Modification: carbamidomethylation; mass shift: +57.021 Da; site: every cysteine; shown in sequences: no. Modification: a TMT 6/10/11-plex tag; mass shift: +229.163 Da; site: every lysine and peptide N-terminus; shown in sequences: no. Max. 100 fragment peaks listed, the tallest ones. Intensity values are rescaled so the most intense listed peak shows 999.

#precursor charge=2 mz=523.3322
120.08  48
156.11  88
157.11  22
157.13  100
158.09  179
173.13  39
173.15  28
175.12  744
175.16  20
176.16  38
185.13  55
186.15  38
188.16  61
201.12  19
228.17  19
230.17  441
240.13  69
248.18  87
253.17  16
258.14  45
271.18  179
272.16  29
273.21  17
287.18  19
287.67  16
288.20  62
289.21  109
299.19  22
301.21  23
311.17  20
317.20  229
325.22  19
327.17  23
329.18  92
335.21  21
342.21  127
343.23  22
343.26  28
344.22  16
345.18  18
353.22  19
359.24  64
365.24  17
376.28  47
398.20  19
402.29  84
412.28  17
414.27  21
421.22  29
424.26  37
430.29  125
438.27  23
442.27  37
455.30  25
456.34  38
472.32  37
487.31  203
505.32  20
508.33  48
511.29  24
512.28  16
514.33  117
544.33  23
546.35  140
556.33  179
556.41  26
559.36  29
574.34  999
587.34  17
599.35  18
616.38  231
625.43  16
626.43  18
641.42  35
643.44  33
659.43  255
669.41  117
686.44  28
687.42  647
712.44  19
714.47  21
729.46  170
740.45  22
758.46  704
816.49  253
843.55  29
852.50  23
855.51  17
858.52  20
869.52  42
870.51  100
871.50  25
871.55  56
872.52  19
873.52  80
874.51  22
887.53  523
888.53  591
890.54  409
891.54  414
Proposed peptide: SIGSIALR - fair; else SLGSLALR - speculative
Measured neutral mass: 1044.650 Da
Annotated peaks, taking the likeliest candidate: 175.12: y(1) | 288.20: y(2) | 359.24: y(3) | 472.32: y(4) | 559.36: y(5) | 616.38: y(6) | 729.46: y(7) | 365.24: y(7)++ | 317.20: b(1) | 430.29: b(2) | 487.31: b(3) | 574.34: b(4) | 687.42: b(5) | 758.46: b(6) | 871.55: b(7) | 157.11: y(1)-H2O | 158.09: y(1)-NH3 | 271.18: y(2)-NH3 | 342.21: y(3)-NH3 | 455.30: y(4)-NH3 | 599.35: y(6)-NH3 | 712.44: y(7)-NH3 | 412.28: b(2)-H2O | 556.33: b(4)-H2O | 669.41: b(5)-H2O | 740.45: b(6)-H2O | 289.21: a(1) | 402.29: a(2) | 546.35: a(4) | 659.43: a(5) | 843.55: a(7) | 514.33: precursor-H2O++ | 157.13: int(IA-CO) | 173.13: int(SI-CO) | 185.13: int(IA) | 201.12: int(SI) | 240.13: int(IGS-H2O) | 258.14: int(IGS) | 272.16: int(SIA) | 329.18: int(GSIA) | 230.17: intact tag

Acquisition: The sample was sourced from Rattus norvegicus. Conditions of this sample: material: whole brain. The protein sample was treated with trypsin for digestion. Precursors were fragmented using HCD; instrument: Orbitrap Fusion.